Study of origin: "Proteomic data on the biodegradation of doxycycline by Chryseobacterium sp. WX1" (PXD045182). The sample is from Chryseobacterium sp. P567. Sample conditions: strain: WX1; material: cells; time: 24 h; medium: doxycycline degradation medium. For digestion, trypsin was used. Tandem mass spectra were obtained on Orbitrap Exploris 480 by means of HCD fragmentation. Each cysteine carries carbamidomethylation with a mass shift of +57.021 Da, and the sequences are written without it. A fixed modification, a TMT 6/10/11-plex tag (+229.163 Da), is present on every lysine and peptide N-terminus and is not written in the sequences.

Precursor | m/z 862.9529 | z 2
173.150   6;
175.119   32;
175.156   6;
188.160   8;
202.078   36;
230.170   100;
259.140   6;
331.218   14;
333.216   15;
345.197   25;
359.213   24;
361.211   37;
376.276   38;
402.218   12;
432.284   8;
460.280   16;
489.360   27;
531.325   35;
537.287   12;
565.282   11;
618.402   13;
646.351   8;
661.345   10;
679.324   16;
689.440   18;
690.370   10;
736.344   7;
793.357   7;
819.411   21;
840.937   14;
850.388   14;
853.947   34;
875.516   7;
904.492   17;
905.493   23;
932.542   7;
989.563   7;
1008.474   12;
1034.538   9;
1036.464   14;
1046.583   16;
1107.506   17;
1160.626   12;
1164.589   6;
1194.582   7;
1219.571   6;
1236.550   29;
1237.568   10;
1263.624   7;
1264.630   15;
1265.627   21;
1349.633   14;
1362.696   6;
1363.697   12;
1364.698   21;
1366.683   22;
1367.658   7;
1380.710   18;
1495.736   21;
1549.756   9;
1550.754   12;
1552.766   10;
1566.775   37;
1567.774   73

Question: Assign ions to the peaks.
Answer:
376.28 → y(1) +K
489.36 → y(2) +L
618.40 → y(3) +E
689.44 → y(4) +A
875.52 → y(5) +W
932.54 → y(6) +G
989.56 → y(7) +G
1046.58 → y(8) +G
1160.63 → y(9) +N
1380.71 → y(11) +GY
345.20 → b(1) +D
402.22 → b(2) +G
565.28 → b(3) +Y
679.32 → b(4) +N
736.34 → b(5) +G
850.39 → b(7) +GG
1036.46 → b(8) +W
1107.51 → b(9) +A
1236.55 → b(10) +E
1349.63 → b(11) +L
1362.70 → y(11)-H2O
1363.70 → y(11)-NH3
537.29 → a(3)
1008.47 → a(8)
853.95 → precursor-H2O^2+
230.17 → cleaved tag

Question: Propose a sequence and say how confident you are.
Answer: DGYNGGGWAELK
Reliability: 99%